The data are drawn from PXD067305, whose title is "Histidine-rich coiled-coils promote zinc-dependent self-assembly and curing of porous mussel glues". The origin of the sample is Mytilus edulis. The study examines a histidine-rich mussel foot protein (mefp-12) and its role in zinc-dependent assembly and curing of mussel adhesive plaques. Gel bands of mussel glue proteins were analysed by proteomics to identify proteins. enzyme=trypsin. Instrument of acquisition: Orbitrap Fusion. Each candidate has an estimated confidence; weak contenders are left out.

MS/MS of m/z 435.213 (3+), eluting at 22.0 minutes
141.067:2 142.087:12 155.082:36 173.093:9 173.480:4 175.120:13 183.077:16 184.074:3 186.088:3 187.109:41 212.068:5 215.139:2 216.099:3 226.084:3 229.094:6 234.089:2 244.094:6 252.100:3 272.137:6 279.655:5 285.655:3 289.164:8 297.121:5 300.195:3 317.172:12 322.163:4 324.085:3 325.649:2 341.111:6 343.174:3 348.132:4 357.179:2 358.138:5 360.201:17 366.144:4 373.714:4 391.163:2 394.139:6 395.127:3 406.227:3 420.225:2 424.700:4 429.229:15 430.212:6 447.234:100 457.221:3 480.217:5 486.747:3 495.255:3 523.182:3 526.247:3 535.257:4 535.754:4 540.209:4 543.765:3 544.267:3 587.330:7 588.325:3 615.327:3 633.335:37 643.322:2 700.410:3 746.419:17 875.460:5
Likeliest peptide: EANNELK(+58.01)SANR
ID confidence: 0.75
Runners-up: none of these 0.25
Assigned peaks:
  173.093 a(2)
  175.120 y(1)
  183.077 b(2)-H2O
  186.088 int AN
  216.099 int NE-CO
  226.084 int NE-H2O
  229.094 int NN
  244.094 int NE
  272.137 y(2)-NH3
  289.164 y(2)
  297.121 b(3)-H2O
  300.195 int LK(+58.01)
  317.172 y(5)(2+)
  343.174 y(3)-NH3
  357.179 int NEL
  358.138 int NNE
  360.201 y(3)
  373.714 y(6)(2+)
  429.229 y(7)-H2O(2+)
  447.234 y(4)
  486.747 y(8)-NH3(2+)
  495.255 y(8)(2+)
  540.209 b(5)-H2O
  543.765 y(9)-NH3(2+)
  544.267 y(9)-NH3(2+) M+1
  615.327 y(5)-H2O
  633.335 y(5)
  746.419 y(6)
  875.460 y(7)